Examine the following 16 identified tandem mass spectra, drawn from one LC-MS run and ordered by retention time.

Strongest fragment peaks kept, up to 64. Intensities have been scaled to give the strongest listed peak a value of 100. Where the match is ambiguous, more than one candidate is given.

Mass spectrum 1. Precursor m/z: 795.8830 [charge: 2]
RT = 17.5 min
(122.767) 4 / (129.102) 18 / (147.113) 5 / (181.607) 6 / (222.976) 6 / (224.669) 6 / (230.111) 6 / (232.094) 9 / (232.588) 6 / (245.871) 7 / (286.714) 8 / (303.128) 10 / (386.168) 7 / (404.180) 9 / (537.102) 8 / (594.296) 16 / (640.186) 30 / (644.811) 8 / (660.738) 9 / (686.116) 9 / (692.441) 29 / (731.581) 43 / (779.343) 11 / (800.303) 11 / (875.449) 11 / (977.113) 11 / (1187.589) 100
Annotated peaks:
147.11 y1
875.45 y7
1187.59 y10
594.30 y10^2
644.81 y11^2
232.09 b3
303.13 b4
404.18 b5
129.10 y1-18
386.17 b5-18
230.11 internal-GAT
What it could be:
1) SSGATPSQENEDLKK: high, 90%
Modified residues: none; Cleavages seen: 5 of 14

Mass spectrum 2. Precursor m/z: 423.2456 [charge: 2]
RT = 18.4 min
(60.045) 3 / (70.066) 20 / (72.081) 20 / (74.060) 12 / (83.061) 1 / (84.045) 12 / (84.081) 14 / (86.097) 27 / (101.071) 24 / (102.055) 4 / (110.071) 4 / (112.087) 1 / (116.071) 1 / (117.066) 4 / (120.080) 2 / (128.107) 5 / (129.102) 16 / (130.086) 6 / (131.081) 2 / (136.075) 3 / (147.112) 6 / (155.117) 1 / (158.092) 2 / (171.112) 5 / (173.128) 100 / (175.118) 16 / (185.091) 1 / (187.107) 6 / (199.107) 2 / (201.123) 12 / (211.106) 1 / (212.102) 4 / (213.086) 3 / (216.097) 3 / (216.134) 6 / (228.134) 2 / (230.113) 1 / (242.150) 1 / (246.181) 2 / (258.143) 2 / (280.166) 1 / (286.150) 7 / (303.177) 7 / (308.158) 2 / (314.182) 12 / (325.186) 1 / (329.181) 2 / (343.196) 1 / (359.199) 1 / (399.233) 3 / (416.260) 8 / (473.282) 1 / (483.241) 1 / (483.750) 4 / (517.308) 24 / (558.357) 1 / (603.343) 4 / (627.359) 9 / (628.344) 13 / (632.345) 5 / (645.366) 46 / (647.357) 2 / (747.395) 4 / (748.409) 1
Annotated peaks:
175.12 y1
303.18 y2
416.26 y3
517.31 y4
645.37 y5
201.12 b2
329.18 b3
158.09 y1-17
286.15 y2-17
399.23 y3-17
627.36 y5-18
628.34 y5-17
314.18 y5-18^2
74.06 a1
173.13 a2
212.10 internal-QT-18
228.13 internal-VQ
230.11 internal-QT
242.15 internal-LQ
325.19 internal-QTL-18
343.20 internal-QTL
72.08 immonium V
84.05 immonium Q-17
86.10 immonium L/I
101.07 immonium Q
112.09 immonium R-17
What it could be:
1) TVQTLQR: high, 95%
Modified residues: none; Cleavages seen: 5 of 6

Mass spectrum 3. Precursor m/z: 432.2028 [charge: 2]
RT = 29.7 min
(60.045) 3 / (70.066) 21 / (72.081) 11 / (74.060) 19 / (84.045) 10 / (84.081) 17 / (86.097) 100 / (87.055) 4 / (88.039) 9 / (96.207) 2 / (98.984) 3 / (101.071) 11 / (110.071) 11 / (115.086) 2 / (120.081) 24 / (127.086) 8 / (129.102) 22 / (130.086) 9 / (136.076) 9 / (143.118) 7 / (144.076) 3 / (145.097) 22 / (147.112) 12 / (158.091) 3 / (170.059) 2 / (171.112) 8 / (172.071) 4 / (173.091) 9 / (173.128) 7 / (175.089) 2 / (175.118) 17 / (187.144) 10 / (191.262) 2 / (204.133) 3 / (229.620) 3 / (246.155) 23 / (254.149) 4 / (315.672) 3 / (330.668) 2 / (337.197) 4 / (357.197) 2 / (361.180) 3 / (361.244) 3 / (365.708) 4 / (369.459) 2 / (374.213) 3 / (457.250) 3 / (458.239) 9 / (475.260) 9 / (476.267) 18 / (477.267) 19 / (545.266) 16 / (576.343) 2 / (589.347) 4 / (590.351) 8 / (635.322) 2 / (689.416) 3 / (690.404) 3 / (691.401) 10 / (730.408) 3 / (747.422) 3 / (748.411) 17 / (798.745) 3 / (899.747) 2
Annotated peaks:
175.12 y1
246.16 y2
361.18 y3
458.24 y4
229.62 y4^2
545.27 y5
172.07 b2
158.09 y1-17
87.06 a1
144.08 a2
60.05 immonium S
70.07 immonium P
88.04 immonium D
120.08 immonium F
What it could be:
1) NGFSPDAR: very high, 99%
Modified residues: none; Cleavages seen: 6 of 7

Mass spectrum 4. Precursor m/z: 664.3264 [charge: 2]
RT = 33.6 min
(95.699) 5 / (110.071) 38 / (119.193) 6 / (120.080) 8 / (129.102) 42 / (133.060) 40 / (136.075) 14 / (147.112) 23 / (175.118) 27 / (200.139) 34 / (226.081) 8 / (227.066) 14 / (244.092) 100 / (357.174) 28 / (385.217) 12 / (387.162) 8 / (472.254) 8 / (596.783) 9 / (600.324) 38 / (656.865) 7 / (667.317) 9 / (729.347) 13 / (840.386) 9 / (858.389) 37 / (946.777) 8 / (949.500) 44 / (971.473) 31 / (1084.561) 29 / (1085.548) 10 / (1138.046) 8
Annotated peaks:
147.11 y1
385.22 y3
729.35 y6
858.39 y7
971.47 y8
1084.56 y9
244.09 b2
357.17 b3
129.10 y1-18
840.39 y7-18
226.08 b2-18
227.07 b2-17
110.07 immonium H
What it could be:
1) DQLLEEQSHTK: very high, 99%
Modified residues: none; Cleavages seen: 6 of 10

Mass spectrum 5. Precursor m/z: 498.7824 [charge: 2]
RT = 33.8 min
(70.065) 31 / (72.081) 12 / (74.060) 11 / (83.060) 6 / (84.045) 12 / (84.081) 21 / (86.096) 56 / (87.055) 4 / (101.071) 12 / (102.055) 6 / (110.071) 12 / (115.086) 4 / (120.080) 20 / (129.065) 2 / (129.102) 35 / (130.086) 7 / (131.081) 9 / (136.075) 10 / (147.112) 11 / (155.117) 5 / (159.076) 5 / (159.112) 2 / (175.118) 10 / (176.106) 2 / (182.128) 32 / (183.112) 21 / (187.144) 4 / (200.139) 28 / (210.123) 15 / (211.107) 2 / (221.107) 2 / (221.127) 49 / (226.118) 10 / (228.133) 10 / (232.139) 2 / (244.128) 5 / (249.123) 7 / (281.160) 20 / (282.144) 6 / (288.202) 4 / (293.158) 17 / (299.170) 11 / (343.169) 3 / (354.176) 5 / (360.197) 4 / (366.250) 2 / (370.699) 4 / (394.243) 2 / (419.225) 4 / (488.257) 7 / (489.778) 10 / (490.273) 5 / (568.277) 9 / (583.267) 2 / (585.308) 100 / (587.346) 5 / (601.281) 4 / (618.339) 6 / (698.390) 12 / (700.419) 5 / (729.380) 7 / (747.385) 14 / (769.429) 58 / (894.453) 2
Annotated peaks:
175.12 y1
232.14 y2
360.20 y3
488.26 y4
585.31 y5
293.16 y5^2
698.39 y6
769.43 y7
228.13 b2
299.17 b3
343.17 y3-17
568.28 y5-17
210.12 b2-18
211.11 b2-17
281.16 b3-18
282.14 b3-17
394.24 b4-18
101.07 a1
200.14 a2
489.78 precursor-18^2
226.12 internal-PQ
354.18 internal-PQQ
70.07 immonium P
72.08 immonium V
84.05 immonium Q-17
86.10 immonium L/I
What it could be:
1) QVALPQQGR: very high, 99%
Modified residues: none; Cleavages seen: 7 of 8

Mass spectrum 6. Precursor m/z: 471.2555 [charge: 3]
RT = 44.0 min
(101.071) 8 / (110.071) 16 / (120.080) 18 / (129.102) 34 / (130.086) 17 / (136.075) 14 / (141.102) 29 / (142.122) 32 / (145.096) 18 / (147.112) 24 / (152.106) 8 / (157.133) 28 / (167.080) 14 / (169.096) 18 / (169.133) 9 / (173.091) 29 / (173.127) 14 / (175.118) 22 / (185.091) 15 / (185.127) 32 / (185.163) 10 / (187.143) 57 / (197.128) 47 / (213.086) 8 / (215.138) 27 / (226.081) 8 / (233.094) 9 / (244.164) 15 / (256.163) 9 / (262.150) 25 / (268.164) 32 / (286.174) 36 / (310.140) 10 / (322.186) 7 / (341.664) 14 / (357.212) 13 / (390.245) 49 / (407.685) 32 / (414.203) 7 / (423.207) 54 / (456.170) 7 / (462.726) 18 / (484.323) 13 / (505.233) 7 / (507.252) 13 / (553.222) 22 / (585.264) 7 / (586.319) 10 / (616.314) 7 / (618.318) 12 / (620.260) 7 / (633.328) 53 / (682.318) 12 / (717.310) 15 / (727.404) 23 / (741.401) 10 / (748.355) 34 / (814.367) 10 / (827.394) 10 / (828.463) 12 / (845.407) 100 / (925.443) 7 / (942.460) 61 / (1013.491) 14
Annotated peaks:
147.11 y1
390.25 y3
633.33 y6
748.36 y7
845.41 y8
423.21 y8^2
942.46 y9
1013.49 y10
507.25 y10^2
215.14 b2
286.17 b3
129.10 y1-18
130.09 y1-17
827.39 y8-18
414.20 y8-18^2
462.73 y9-18^2
197.13 b2-18
268.16 b3-18
187.14 a2
141.10 internal-AP-28
145.10 internal-TA-28
157.13 internal-AL-28
169.10 internal-AP
173.09 internal-TA
185.09 internal-PD-28
185.13 internal-AL
213.09 internal-PD
256.16 internal-ALA
310.14 internal-PPD
357.21 internal-TALA
456.17 internal-PDGAD
553.22 internal-PPDGAD
What it could be:
1) ITALAPPDGADSRK: very high, 99%
Modified residues: none; Cleavages seen: 9 of 13

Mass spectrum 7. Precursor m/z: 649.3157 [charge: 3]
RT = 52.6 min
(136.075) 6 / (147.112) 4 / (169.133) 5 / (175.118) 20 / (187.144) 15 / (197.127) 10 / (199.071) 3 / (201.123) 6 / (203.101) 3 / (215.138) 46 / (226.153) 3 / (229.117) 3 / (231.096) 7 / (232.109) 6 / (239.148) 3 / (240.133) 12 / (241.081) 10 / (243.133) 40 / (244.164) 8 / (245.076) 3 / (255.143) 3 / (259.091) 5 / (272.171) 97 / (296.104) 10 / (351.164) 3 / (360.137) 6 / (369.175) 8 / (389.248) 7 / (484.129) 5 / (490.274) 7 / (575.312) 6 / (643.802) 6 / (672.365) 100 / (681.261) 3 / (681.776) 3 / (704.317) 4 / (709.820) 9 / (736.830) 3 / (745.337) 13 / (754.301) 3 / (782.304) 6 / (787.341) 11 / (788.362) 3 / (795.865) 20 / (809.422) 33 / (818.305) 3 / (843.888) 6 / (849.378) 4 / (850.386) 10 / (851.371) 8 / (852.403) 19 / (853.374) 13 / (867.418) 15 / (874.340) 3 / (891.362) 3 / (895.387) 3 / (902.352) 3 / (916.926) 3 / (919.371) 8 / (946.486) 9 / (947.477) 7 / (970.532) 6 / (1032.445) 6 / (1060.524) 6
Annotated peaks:
175.12 y1
389.25 y3
575.31 y5
672.37 y6
809.42 y7
946.49 y8
1060.52 y9
709.82 y12^2
745.34 y13^2
795.87 y14^2
852.40 y15^2
916.93 y16^2
243.13 b2
736.83 y13-17^2
843.89 y15-17^2
215.14 a2
245.08 internal-DE
What it could be:
1) LELTADENNHHPGELTR: very high, 99%
Modified residues: none; Cleavages seen: 12 of 16

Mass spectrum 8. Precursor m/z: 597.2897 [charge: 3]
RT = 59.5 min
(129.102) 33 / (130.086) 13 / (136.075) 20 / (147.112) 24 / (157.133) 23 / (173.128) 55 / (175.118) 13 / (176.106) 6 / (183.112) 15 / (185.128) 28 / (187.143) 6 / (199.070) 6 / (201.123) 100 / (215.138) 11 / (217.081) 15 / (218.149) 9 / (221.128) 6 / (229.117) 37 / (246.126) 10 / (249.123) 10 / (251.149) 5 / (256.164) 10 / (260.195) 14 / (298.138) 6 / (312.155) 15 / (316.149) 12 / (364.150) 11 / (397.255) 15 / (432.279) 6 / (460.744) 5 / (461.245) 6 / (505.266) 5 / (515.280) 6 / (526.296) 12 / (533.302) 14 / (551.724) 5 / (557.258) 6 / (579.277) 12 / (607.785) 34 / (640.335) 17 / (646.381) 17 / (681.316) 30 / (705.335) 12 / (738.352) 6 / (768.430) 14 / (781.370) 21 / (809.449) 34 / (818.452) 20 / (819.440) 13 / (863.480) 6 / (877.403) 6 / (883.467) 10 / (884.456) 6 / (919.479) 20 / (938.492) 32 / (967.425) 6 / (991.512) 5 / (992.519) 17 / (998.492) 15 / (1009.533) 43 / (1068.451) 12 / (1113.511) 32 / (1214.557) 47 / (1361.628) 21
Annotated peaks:
147.11 y1
260.20 y2
397.26 y3
526.30 y4
640.34 y5
768.43 y6
883.47 y7
998.49 y8
1113.51 y9
557.26 y9^2
1214.56 y10
607.79 y10^2
1361.63 y11
681.32 y11^2
781.37 y13^2
229.12 b2
316.15 b3
129.10 y1-18
130.09 y1-17
312.16 y5-17^2
298.14 b3-18
201.12 a2
199.07 internal-ES-18
217.08 internal-ES
221.13 internal-FT-28
249.12 internal-FT
251.15 internal-HL
364.15 internal-FTD
What it could be:
1) VESLFTDDDKNEHLK: very high, 99%
Modified residues: none; Cleavages seen: 13 of 14

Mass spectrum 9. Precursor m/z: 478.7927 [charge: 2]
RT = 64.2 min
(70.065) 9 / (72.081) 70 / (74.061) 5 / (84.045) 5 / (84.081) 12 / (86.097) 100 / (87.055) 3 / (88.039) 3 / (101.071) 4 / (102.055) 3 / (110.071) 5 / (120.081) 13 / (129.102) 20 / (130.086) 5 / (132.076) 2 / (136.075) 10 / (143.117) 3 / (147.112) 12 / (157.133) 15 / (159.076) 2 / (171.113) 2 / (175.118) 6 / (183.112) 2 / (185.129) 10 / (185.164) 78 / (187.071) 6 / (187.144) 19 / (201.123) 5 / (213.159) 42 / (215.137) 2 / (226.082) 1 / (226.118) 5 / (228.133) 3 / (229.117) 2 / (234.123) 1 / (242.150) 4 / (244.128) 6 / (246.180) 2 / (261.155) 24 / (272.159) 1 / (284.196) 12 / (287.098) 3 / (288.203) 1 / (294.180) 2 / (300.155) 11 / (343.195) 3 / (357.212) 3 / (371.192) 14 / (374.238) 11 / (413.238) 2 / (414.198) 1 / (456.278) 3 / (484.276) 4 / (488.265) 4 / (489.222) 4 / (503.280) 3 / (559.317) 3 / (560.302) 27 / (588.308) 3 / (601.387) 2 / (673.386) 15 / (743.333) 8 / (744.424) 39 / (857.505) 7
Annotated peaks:
147.11 y1
261.16 y2
374.24 y3
503.28 y4
560.30 y5
673.39 y6
744.42 y7
857.51 y8
213.16 b2
284.20 b3
129.10 y1-18
130.09 y1-17
244.13 y2-17
357.21 y3-17
185.16 a2
143.12 internal-IG-28
157.13 internal-LA-28
159.08 internal-GE-28
171.11 internal-IG
185.13 internal-LA
187.07 internal-GE
228.13 internal-IN
242.15 internal-AIG
300.16 internal-IGE
371.19 internal-AIGE
413.24 internal-IGEI
414.20 internal-GEIN
72.08 immonium V
84.05 immonium E-18
84.08 immonium K-17
86.10 immonium L/I
87.06 immonium N
102.06 immonium E
What it could be:
1) VLAIGEINK: very high, 99%
Modified residues: none; Cleavages seen: 8 of 8

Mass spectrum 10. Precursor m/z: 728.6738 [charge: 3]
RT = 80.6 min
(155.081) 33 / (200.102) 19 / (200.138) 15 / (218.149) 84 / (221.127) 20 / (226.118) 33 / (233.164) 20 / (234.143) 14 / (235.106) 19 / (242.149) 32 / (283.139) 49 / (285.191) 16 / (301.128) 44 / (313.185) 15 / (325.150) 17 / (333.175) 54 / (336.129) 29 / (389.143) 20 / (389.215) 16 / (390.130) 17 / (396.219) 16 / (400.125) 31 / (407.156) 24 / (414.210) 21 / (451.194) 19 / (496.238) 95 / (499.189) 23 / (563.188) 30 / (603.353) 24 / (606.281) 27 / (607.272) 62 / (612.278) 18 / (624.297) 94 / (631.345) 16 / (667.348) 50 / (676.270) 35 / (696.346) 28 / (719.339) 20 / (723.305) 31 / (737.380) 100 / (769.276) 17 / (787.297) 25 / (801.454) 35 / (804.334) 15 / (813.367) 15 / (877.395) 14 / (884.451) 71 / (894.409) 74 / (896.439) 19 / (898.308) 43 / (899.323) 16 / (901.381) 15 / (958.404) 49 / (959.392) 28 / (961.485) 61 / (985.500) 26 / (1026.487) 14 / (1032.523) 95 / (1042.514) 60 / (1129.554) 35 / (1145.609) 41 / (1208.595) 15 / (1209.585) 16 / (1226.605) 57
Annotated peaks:
218.15 y2
333.18 y3
496.24 y4
624.30 y5
737.38 y6
884.45 y7
985.50 y8
1042.51 y9
1129.55 y10
1226.61 y11
813.37 y14^2
155.08 b2
283.14 b3
396.22 b4
696.35 b6
958.40 b8
200.14 y2-18
606.28 y5-18
607.27 y5-17
1208.60 y11-18
1209.59 y11-17
894.41 b8-64
226.12 internal-PQ
242.15 internal-QL
301.13 internal-YH
389.22 internal-FIQ
400.13 internal-HM[+15.9949]D
407.16 internal-QYD
414.21 internal-LYH
563.19 internal-YHM[+15.9949]D
What it could be:
1) GPQLYHM[+15.9949]DPSGTFIQYDAK: very high, 99%
Modified residues: oxidation on M7; Cleavages seen: 15 of 18

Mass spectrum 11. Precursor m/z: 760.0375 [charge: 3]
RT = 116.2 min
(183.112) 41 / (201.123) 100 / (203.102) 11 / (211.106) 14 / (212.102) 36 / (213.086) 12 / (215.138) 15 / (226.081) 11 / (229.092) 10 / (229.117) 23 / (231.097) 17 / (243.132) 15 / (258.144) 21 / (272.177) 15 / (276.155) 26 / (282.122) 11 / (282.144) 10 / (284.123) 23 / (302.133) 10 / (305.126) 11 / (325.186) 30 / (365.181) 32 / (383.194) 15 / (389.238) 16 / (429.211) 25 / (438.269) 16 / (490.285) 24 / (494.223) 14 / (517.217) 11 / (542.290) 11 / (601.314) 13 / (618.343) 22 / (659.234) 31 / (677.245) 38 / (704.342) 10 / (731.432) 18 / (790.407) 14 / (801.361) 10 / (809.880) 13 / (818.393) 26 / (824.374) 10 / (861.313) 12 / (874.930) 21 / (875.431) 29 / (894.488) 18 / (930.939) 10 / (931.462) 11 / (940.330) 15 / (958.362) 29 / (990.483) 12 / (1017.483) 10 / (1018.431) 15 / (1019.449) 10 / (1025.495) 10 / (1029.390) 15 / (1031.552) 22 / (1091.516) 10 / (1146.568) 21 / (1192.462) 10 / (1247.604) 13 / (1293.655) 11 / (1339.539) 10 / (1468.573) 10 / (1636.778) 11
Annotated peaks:
276.16 y2
389.24 y3
490.29 y4
618.34 y5
731.43 y6
894.49 y7
1031.55 y8
1146.57 y9
1293.66 y10
704.34 y11^2
818.39 y13^2
874.93 y14^2
1025.50 y17^2
229.12 b2
258.14 y2-18
601.31 y5-17
809.88 y13-17^2
930.94 y15-17^2
211.11 b2-18
282.14 b3-18
383.19 b4-18
201.12 a2
284.12 internal-ATE-18
302.13 internal-ATE
875.43 y14^2+i
What it could be:
1) EVATEINNNFDHYIQTLEK: very high, 99%
Modified residues: none; Cleavages seen: 13 of 18

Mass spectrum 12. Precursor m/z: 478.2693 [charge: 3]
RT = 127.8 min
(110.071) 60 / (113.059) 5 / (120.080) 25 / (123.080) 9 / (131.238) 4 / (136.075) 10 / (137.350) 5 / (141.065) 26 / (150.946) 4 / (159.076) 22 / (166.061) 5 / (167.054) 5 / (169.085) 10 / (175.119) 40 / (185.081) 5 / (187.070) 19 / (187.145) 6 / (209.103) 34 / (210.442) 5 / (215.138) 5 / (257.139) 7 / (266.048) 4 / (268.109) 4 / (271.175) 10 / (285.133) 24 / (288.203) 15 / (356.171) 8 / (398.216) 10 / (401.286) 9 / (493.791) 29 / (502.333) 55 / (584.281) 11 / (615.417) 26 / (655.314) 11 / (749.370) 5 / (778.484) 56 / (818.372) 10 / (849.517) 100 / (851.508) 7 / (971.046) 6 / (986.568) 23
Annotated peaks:
175.12 y1
288.20 y2
401.29 y3
502.33 y4
615.42 y5
778.48 y6
849.52 y7
986.57 y8
493.79 y8^2
187.07 b2
584.28 b5
655.31 b6
818.37 b7
271.18 y2-17
159.08 a2
187.15 internal-IT-28
209.10 internal-HA
215.14 internal-IT
257.14 internal-FH-28
285.13 internal-FH
356.17 internal-FHA
398.22 internal-IFH
110.07 immonium H
120.08 immonium F
136.08 immonium Y
What it could be:
1) ADIFHAYITLLR: very high, 99%
Modified residues: none; Cleavages seen: 9 of 11

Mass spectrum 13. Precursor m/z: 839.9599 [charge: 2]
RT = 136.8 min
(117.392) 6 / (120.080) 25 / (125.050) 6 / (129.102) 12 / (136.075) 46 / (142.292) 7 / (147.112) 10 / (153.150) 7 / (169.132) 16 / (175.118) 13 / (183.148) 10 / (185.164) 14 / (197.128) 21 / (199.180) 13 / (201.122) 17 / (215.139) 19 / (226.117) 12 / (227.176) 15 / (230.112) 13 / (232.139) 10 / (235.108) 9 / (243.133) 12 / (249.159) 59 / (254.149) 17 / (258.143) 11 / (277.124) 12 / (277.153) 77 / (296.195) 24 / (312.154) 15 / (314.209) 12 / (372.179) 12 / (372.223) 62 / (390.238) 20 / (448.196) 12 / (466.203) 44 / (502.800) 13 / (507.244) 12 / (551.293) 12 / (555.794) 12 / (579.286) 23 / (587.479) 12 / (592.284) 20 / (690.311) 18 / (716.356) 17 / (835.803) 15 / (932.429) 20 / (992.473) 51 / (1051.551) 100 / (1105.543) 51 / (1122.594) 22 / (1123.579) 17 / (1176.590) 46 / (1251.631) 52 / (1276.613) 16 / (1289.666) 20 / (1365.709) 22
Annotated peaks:
147.11 y1
372.22 y3
716.36 y6
992.47 y8
1105.54 y9
1176.59 y10
1289.67 y11
277.15 b2
390.24 b3
129.10 y1-18
258.14 y2-17
249.16 a2
120.08 immonium F
136.08 immonium Y
What it could be:
1) YILLALFESQEPQK: very high, 99%
Modified residues: none; Cleavages seen: 8 of 13

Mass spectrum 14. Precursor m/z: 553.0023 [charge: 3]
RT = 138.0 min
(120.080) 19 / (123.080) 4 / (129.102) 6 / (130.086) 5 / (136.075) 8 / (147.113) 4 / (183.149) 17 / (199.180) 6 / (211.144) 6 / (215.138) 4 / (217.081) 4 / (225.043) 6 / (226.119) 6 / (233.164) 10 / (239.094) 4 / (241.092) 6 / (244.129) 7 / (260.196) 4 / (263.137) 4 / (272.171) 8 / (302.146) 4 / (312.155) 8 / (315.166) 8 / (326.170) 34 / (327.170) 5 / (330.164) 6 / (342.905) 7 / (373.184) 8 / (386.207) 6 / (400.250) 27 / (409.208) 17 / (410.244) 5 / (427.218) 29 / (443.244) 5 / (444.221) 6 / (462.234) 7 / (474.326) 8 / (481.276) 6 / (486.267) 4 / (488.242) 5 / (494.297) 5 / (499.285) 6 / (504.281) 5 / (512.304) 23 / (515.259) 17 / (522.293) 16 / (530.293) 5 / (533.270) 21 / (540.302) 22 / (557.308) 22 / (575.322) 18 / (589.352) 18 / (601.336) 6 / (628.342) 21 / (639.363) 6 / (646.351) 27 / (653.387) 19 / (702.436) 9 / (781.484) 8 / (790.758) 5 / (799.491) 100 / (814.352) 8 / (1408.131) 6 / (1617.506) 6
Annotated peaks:
147.11 y1
260.20 y2
474.33 y4
589.35 y5
702.44 y6
799.49 y7
400.25 y7^2
504.28 b5
575.32 b6
646.35 b7
129.10 y1-18
130.09 y1-17
781.48 y7-18
486.27 b5-18
557.31 b6-18
628.34 b7-18
233.16 a2
183.15 internal-PL-28
211.14 internal-PL
215.14 internal-TL
217.08 internal-DT
226.12 internal-ATA-18
244.13 internal-ATA
312.16 internal-LDT-18
315.17 internal-ATAA
326.17 internal-PLD
330.16 internal-LDT
427.22 internal-PLDT
540.30 internal-PLDTL
653.39 internal-PLDTLI
120.08 immonium F
What it could be:
1) IFATAAALVPLDTLIK: very high, 99%
Modified residues: none; Cleavages seen: 9 of 15

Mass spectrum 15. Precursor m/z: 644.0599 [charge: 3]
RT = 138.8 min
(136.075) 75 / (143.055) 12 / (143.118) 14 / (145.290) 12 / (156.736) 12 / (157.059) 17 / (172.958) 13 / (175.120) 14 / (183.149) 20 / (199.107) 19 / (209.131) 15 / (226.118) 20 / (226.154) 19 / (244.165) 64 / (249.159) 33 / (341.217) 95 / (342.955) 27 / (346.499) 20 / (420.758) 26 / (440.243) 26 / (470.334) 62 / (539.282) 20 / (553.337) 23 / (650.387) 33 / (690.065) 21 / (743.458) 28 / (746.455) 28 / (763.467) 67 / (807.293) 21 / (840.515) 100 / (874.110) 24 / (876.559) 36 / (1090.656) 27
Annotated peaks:
244.17 y2
743.46 y7
840.52 y8
420.76 y8^2
650.39 b6
763.47 b7
876.56 b8
1090.66 b10
226.15 y2-18
746.46 b7-17
183.15 a2
199.11 internal-PT
226.12 internal-PQ
553.34 internal-PQTLI
What it could be:
1) IPIPQTLIVDPTAIITPK: high, 90%
Modified residues: none; Cleavages seen: 6 of 17

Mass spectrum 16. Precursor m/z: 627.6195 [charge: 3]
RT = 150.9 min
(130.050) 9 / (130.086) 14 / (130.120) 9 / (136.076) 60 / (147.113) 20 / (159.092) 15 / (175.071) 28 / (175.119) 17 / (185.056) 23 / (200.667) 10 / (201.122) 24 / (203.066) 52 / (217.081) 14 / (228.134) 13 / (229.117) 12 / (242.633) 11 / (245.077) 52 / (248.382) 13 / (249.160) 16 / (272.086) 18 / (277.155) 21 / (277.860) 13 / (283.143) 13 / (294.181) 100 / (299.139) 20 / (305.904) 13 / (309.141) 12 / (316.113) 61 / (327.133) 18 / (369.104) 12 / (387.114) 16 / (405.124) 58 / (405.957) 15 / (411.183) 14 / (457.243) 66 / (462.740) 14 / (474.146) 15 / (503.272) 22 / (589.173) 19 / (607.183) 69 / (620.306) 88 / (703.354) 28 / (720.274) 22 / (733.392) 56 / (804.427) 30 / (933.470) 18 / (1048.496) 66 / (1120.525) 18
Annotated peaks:
147.11 y1
294.18 y2
457.24 y3
620.31 y4
733.39 y5
804.43 y6
933.47 y7
1048.50 y8
203.07 b2
405.12 b4
607.18 b6
720.27 b7
130.09 y1-17
277.16 y2-17
185.06 b2-18
272.09 b3-18
387.11 b4-18
474.15 b5-18
589.17 b6-18
175.07 a2
201.12 internal-DI-28
217.08 internal-DE-28
229.12 internal-DI
245.08 internal-DE
299.14 internal-YY-28
316.11 internal-DEA
327.13 internal-YY
136.08 immonium Y
What it could be:
1) DSSDSDIIDEAIYYFK: very high, 99%
Modified residues: none; Cleavages seen: 12 of 15

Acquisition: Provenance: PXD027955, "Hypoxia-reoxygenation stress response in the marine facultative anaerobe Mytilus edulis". The sample is from Mytilus edulis. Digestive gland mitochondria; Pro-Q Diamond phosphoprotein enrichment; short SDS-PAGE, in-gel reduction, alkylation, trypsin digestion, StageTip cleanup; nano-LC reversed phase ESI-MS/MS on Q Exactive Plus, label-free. The sample: material: digestive gland mitochondria; extract: phosphoprotein enrichment; treatment: hypoxia-reoxygenation (10 min anoxia, 15 min reoxygenation). The proteins had been digested by trypsin.